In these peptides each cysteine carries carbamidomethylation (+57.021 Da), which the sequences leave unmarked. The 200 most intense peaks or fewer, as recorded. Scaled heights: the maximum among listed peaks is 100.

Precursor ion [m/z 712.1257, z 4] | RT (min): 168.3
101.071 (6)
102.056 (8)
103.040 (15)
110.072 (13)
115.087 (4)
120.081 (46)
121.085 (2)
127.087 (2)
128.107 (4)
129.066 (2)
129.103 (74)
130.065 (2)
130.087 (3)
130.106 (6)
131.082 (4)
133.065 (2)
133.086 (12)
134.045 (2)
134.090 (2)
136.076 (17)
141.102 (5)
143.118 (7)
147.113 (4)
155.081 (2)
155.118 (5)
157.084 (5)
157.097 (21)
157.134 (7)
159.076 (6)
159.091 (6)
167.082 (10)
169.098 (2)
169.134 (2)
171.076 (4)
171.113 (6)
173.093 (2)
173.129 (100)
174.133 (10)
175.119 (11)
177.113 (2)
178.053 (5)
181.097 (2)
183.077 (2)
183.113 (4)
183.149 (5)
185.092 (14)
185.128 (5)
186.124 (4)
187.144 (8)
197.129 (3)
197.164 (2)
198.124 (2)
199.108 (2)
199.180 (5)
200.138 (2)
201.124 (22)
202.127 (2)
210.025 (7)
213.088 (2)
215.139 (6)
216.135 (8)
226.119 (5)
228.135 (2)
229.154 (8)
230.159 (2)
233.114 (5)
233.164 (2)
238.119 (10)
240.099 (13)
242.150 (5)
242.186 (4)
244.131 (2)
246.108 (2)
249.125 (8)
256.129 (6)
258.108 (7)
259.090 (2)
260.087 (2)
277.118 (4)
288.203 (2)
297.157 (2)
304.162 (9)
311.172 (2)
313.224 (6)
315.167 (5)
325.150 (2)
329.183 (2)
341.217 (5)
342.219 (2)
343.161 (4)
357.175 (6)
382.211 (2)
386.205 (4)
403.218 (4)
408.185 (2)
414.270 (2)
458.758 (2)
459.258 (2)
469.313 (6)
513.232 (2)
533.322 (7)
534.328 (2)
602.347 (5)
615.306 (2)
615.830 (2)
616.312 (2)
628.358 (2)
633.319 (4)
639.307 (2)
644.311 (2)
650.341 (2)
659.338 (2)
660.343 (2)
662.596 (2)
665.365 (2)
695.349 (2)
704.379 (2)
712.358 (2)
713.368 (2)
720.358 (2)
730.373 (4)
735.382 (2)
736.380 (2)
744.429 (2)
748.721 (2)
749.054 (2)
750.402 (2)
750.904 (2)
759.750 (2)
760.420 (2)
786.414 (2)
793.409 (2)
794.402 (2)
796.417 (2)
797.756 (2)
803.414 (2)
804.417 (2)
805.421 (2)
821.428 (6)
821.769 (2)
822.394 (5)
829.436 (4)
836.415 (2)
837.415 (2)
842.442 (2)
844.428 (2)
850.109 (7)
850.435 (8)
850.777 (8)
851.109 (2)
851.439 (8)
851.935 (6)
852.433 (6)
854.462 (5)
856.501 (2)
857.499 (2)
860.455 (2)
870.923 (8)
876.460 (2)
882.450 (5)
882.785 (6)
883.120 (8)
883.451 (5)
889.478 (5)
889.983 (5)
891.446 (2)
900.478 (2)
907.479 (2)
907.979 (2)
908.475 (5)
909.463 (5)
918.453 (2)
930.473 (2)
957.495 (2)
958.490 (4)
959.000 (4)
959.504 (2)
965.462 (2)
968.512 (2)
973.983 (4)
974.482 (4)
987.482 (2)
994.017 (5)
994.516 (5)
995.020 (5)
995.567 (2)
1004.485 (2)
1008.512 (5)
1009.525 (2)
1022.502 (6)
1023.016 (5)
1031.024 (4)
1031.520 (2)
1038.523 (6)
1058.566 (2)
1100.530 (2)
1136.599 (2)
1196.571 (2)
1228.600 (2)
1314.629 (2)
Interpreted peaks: 134.045 y1, 233.114 y2, 403.218 y4, 602.347 y6, 750.402 y13^2, 907.979 y16^2, 958.490 y17^2, 994.017 y18^2, 850.109 y24^3, 882.450 y25^3, 201.124 b2, 644.311 b7, 930.473 b10, 748.721 b21^3, 842.442 y15-18^2, 183.113 b2-18, 173.129 a2, 238.119 internal PSA-18, 242.150 internal ALG, 246.108 internal SAS, 256.129 internal PSA, 313.224 internal LKA, 341.217 internal ALGV, 343.161 internal PSAS, 414.270 internal KATI, 101.071 imm. Q, 102.056 imm. E, 174.133 a2 isotope, 202.127 b2 isotope, 342.219 internal ALGV isotope, 749.054 b21^3 isotope, 750.904 y13^2 isotope, 882.785 y25^3 isotope, 883.120 y25^3 2nd isotope, 883.451 y25^3 3rd isotope, 959.000 y17^2 isotope, 959.504 y17^2 2nd isotope, 994.516 y18^2 isotope, 995.020 y18^2 2nd isotope
Sequence: SLPSASTSKATISDEEIERQLKALGVD
Assignment confidence: highly likely
Formula: C120H205N33O46 | Calculated mass: 2844.4716 Da | Explained intensity: 27% | Cleavages seen: 11 of 26 | Precursor neutral mass: 2844.474 Da

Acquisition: Material from Homo sapiens was analysed. Fragmented by HCD.